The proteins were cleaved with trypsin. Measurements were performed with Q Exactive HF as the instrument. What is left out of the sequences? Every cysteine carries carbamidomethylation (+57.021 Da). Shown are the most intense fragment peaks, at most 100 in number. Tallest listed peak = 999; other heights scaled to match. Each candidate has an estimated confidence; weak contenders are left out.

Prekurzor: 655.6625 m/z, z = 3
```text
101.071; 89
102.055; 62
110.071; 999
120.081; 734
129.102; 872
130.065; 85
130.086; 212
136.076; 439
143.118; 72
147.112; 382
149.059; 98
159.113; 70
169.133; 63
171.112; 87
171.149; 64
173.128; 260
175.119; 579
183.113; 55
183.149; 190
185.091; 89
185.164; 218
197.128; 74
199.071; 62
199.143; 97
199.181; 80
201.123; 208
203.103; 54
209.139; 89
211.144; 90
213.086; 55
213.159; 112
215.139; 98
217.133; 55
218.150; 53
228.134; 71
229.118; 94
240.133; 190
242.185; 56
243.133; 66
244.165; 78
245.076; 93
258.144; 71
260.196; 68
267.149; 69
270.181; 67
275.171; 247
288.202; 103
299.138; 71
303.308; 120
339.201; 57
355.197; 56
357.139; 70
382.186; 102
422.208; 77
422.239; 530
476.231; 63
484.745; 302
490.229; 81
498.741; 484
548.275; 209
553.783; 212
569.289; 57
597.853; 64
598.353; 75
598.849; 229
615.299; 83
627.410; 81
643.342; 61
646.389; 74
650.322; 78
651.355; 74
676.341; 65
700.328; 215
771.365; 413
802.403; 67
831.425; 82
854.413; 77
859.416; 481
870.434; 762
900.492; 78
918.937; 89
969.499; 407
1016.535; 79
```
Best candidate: KEDELPFHVVAYDFGAK - high
Modified residues: none
Formula: C92H133N21O27
Mass error: -1.2 ppm
Share of listed intensity explained: 68%
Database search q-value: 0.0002
Measured neutral mass: 1963.966 Da
Order not shown by the fragments: D3-L5, P6-F7, Y12-D13
Peaks accounted for: [(147.112, "y1"), (218.150, "y2"), (275.171, "y3"), (422.239, "y4"), (700.328, "y6"), (771.365, "y7"), (870.434, "y8"), (969.499, "y9"), (553.783, "y10++"), (854.413, "y15++"), (918.937, "y16++"), (258.144, "b2"), (615.299, "b5"), (859.416, "b7"), (498.741, "b8++"), (548.275, "b9++"), (129.102, "y1-H2O"), (130.086, "y1-NH3"), (201.123, "y2-NH3"), (240.133, "b2-H2O"), (490.229, "b8-NH3++"), (831.425, "a7"), (143.118, "internal-VA-CO"), (171.112, "internal-VA"), (171.149, "internal-VV-CO"), (183.149, "internal-LP-CO"), (199.143, "internal-VV"), (211.144, "internal-LP"), (215.139, "internal-EL-CO"), (243.133, "internal-EL"), (245.076, "internal-ED"), (270.181, "internal-VVA"), (382.186, "internal-PFH"), (651.355, "internal-PFHVVA"), (102.055, "E immonium"), (110.071, "H immonium"), (120.081, "F immonium"), (136.076, "Y immonium")]